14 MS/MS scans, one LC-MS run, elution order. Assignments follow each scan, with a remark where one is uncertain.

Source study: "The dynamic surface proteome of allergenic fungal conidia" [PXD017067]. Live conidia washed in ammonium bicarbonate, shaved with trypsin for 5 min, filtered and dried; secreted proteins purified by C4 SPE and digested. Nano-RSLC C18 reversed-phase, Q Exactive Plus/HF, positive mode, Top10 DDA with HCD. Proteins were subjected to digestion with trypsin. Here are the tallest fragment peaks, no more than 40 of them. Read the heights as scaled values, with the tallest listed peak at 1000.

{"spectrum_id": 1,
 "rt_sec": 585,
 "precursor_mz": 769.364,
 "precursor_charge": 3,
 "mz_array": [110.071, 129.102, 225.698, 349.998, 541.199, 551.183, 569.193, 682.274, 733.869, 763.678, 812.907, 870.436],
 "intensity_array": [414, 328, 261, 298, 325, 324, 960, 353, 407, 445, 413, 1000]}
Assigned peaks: y14++ at 733.87 | y16++ +GT at 812.91 | b6 at 569.19 | b7 +I at 682.27 | y1-H2O at 129.10 | b6-H2O at 551.18 | a6 at 541.20 | p-NH3+++ at 763.68 | immonium H at 110.07
ID: DDGGSHIGTPNSHKQGKAAEGDK
Match confidence: 60%
Also possible: other (confidence 40%)

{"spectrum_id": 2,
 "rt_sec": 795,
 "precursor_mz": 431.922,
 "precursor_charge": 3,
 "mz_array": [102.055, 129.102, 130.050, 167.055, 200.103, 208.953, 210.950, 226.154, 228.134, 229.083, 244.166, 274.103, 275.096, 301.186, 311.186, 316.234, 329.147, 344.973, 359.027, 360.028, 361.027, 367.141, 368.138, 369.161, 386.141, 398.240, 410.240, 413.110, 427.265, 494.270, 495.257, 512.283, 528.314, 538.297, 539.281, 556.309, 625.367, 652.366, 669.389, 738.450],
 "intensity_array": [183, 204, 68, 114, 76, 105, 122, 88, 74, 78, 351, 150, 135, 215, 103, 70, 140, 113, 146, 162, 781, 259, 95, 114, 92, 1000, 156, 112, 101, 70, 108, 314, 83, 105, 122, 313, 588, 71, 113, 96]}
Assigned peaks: y2 +PK at 244.17 | y3 +G at 301.19 | y4 +P at 398.24 | y5 +N at 512.28 | y6 +I at 625.37 | y7 +I at 738.45 | b4 at 427.27 | b5 +E at 556.31 | b6 +I at 669.39 | y1-H2O at 129.10 | y2-H2O at 226.15 | y5-NH3 at 495.26 | b4-NH3 at 410.24 | b5-H2O at 538.30 | b5-NH3 at 539.28 | b6-NH3 at 652.37 | a5 at 528.31 | internal AQ at 200.10 | internal IN at 228.13 | internal AQE at 329.15 | immonium E at 102.06
ID: KVAQEIINPGPK
Match confidence: 99%
Mods: none | Monoisotopic mass: 1292.7452 Da | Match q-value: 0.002

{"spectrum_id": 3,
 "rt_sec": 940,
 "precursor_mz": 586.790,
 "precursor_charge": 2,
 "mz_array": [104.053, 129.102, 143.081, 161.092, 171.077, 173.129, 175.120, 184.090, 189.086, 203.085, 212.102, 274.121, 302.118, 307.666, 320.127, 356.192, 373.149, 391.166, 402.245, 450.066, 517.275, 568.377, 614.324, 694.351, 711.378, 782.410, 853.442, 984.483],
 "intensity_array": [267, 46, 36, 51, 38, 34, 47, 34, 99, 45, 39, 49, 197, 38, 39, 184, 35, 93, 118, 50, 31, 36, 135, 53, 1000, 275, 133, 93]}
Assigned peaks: y1 +R at 175.12 | y3 +NL at 402.25 | y4 +D at 517.28 | y5 +P at 614.32 | y5++ at 307.67 | y6 +P at 711.38 | y6++ at 356.19 | y7 +A at 782.41 | y8 +A at 853.44 | y9 +M at 984.48 | b2 +ST at 189.09 | b3 +M at 320.13 | b4 +A at 391.17 | y6-NH3 at 694.35 | b2-H2O at 171.08 | b3-H2O at 302.12 | b4-H2O at 373.15 | a2 at 161.09 | internal AA at 143.08 | internal MA at 203.09 | internal MAA at 274.12 | immonium M at 104.05
ID: STMAAPPDNLR
Match confidence: 99%
Mods: none | Monoisotopic mass: 1171.5656 Da | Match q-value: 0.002

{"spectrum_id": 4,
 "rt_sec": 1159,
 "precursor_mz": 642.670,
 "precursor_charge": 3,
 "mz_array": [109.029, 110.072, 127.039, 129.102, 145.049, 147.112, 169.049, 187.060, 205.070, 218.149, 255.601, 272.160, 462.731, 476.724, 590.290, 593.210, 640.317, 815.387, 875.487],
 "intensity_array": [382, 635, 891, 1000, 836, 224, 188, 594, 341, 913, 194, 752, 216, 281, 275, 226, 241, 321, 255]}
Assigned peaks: y1 +K at 147.11 | y2 +A at 218.15 | y8 at 875.49 | b8 at 815.39 | b9++ +H at 476.72 | b11++ +VQ at 590.29 | y1-H2O at 129.10 | immonium H at 110.07
ID: KGDATNLDHVQVLTTDAK
Match confidence: 90%
Mods: none | Monoisotopic mass: 1924.9854 Da | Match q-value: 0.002

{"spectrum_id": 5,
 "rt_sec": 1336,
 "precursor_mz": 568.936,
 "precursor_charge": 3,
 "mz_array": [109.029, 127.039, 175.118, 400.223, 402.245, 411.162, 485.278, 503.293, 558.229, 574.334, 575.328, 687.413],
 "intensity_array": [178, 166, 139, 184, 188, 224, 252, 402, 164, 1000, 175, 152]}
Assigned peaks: y1 +R at 175.12 | y3 +LN at 402.25 | y4 +T at 503.29 | y5 +A at 574.33 | y6 +L at 687.41 | b4 at 411.16 | b5 +F at 558.23 | y4-H2O at 485.28
ID: SDHAFSGNDSLATLNR
Match confidence: 90%
Mods: none | Monoisotopic mass: 1703.7863 Da | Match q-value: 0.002

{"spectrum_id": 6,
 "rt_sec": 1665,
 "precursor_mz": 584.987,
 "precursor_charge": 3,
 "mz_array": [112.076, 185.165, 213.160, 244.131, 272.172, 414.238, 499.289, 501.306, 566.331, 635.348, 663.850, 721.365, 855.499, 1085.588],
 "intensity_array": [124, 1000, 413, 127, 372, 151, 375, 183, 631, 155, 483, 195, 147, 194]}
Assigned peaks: y2 +PR at 272.17 | y7 at 855.50 | y9 +TE at 1085.59 | y11++ +PS at 635.35 | y12++ +G at 663.85 | y13++ +D at 721.37 | b2 +VL at 213.16 | a2 at 185.17
ID: VLVDGPSTEENKIVPR
Match confidence: 90%
Mods: none | Monoisotopic mass: 1751.9418 Da | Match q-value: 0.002

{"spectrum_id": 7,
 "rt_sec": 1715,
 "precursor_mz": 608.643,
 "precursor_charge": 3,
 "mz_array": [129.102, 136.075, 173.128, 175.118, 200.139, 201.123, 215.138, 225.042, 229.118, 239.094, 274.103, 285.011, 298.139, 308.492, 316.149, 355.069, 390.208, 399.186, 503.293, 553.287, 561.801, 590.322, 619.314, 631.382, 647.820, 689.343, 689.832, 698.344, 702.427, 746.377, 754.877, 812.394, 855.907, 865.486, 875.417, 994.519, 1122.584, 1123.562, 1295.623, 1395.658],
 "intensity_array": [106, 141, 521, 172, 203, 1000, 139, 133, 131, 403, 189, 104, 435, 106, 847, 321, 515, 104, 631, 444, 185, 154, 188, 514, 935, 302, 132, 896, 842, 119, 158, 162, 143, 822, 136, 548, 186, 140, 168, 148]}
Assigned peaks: y1 +R at 175.12 | y3 +SQ at 390.21 | y4 +L at 503.29 | y5 +K at 631.38 | y6 +A at 702.43 | y7 +Y at 865.49 | y8 +E at 994.52 | y9 +Q at 1122.58 | y9++ at 561.80 | y10++ +D at 619.31 | y11++ +G at 647.82 | y12++ +T at 698.34 | y13++ +L at 754.88 | y14++ +D at 812.39 | y15++ +S at 855.91 | b2 +LS at 201.12 | b3 +D at 316.15 | y9-NH3++ at 553.29 | y12-H2O++ at 689.34 | y12-NH3++ at 689.83 | y13-NH3++ at 746.38 | b3-H2O at 298.14 | a2 at 173.13 | internal AK at 200.14 | internal LT at 215.14 | internal DL at 229.12 | internal TGD at 274.10 | immonium Y at 136.08
ID: LSDLTGDQEYAKLSQR
Match confidence: 99%
Mods: none | Monoisotopic mass: 1822.9061 Da | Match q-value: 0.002

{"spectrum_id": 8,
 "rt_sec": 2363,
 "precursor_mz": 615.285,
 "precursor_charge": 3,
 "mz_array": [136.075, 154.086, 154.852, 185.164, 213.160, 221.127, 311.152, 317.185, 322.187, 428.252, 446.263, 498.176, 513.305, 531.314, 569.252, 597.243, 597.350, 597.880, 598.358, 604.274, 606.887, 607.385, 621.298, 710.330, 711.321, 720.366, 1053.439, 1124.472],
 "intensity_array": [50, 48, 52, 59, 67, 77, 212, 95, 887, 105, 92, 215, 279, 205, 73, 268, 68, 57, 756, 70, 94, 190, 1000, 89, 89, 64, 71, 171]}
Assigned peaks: y2 +FR at 322.19 | y5 +PSD at 621.30 | y5++ at 311.15 | y6 +V at 720.37 | b4 at 498.18 | b5 +V at 597.24 | b6 +I at 710.33 | b10 at 1053.44 | b11 +A at 1124.47 | y5-NH3 at 604.27 | a5 at 569.25 | internal VI-CO at 185.16 | internal VI at 213.16
ID: NMHDVIGNDGAVPSDFR
Match confidence: 90%
Mods: none | Monoisotopic mass: 1842.8319 Da | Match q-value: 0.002

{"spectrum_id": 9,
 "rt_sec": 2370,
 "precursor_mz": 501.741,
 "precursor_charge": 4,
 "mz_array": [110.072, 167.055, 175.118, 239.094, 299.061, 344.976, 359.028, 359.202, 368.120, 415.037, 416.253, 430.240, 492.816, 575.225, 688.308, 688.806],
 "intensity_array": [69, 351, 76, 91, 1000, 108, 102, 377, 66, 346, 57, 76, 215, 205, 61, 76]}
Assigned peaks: y1 +R at 175.12 | y3 +PS at 359.20 | y4 +A at 430.24 | b3 +DDH at 368.12 | b10++ at 575.23 | b12++ +IL at 688.31 | immonium H at 110.07 | b12++ isotope at 688.81
ID: DDHSVDIDDHILQAAPSR
Match confidence: 90%
Mods: none | Monoisotopic mass: 2002.9344 Da | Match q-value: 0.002

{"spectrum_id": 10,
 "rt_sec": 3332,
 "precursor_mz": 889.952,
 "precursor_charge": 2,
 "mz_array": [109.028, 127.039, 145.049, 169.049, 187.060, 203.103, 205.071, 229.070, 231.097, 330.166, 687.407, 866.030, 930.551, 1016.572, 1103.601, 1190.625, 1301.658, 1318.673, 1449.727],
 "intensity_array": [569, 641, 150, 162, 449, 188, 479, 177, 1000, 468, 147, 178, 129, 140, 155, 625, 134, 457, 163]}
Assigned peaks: y6 at 687.41 | y9 +SLE at 1016.57 | y10 +S at 1103.60 | y11 +S at 1190.63 | y12 +Q at 1318.67 | y13 +M at 1449.73 | b2 +TE at 231.10 | b3 +V at 330.17 | y12-NH3 at 1301.66 | a2 at 203.10
ID: TEVMQSSSLELTNALR
Match confidence: 90%
Mods: none | Monoisotopic mass: 1777.8880 Da | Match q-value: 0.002

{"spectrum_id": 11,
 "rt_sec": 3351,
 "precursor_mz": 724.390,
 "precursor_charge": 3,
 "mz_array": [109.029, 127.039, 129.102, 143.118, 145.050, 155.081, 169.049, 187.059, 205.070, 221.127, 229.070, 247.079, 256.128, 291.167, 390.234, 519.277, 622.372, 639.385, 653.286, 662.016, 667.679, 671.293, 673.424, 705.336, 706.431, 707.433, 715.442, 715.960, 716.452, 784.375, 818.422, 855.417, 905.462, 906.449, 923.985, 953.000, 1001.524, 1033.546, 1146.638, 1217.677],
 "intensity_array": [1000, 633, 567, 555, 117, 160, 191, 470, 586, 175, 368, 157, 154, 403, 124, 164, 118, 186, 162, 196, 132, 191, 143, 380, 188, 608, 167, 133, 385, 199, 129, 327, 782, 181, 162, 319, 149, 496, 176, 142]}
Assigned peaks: y3 +GSK at 291.17 | y4 +V at 390.23 | y5 +E at 519.28 | y7 +AD at 705.34 | y8 +I at 818.42 | y9 +S at 905.46 | y10 +K at 1033.55 | y11 +I at 1146.64 | y12 +A at 1217.68 | y18++ at 923.99 | y1-H2O at 129.10 | a2 at 143.12 | internal PGT at 256.13
ID: AVPGTSEQAIAIKSIADEVGSK
Match confidence: 90%
Mods: none | Monoisotopic mass: 2170.1481 Da | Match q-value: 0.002

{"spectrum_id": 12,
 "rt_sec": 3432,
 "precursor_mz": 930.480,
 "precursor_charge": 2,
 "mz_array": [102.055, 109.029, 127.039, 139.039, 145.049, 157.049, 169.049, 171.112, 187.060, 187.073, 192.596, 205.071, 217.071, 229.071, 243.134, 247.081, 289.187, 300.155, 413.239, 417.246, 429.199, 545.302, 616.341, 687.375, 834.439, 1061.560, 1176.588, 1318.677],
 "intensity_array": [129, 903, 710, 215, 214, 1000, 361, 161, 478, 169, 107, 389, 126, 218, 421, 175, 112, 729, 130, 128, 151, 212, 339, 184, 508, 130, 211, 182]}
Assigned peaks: y3 +AAK at 289.19 | y4 +Q at 417.25 | y5 +Q at 545.30 | y6 +A at 616.34 | y7 +A at 687.38 | y8 +F at 834.44 | y10 +QV at 1061.56 | y11 +D at 1176.59 | y13 +AA at 1318.68 | b2 +LG at 171.11 | b3 +E at 300.16 | b4 +L at 413.24 | internal GELE at 429.20 | immonium E at 102.06
ID: LGELEAADQVFAAQQAAK
Match confidence: 99%
Mods: none | Monoisotopic mass: 1858.9425 Da | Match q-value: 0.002

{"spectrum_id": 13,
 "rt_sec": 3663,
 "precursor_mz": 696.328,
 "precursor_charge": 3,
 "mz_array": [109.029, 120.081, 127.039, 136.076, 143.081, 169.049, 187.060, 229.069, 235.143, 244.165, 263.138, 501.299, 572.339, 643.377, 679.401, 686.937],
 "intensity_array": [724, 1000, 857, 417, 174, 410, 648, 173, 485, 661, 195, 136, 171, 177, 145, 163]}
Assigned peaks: y2 +PK at 244.17 | y5 +GSI at 501.30 | y6 +A at 572.34 | y7 +A at 643.38 | b2 +YV at 263.14 | a2 at 235.14 | internal AA at 143.08 | immonium F at 120.08 | immonium Y at 136.08
ID: YVAFDDDTNGGFAAAAGSIPK
Match confidence: 90%
Mods: none | Monoisotopic mass: 2085.9643 Da | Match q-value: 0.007

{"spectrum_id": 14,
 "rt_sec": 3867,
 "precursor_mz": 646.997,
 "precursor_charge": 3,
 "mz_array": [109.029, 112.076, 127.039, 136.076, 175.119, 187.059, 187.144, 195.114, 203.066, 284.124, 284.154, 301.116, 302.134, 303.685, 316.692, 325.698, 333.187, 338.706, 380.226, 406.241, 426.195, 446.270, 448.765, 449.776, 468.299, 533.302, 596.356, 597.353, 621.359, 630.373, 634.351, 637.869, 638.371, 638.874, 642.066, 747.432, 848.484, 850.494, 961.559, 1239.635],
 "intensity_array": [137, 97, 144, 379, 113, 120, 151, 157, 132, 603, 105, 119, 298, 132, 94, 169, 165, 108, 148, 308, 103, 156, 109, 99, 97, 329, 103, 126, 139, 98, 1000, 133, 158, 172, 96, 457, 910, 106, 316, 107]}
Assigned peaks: y1 +R at 175.12 | y3 +SA at 333.19 | y4 +L at 446.27 | y5 +S at 533.30 | y6 +T at 634.35 | y7 +I at 747.43 | y8 +T at 848.48 | y9 +L at 961.56 | y11 +DY at 1239.64 | b2 +DS at 203.07 | b3 +V at 302.13 | b3-H2O at 284.12 | b5-H2O at 426.20 | internal GQD at 301.12 | immonium Y at 136.08
ID: DSVAAAGQDYLTITSLSAR
Match confidence: 99%
Mods: none | Monoisotopic mass: 1937.9694 Da | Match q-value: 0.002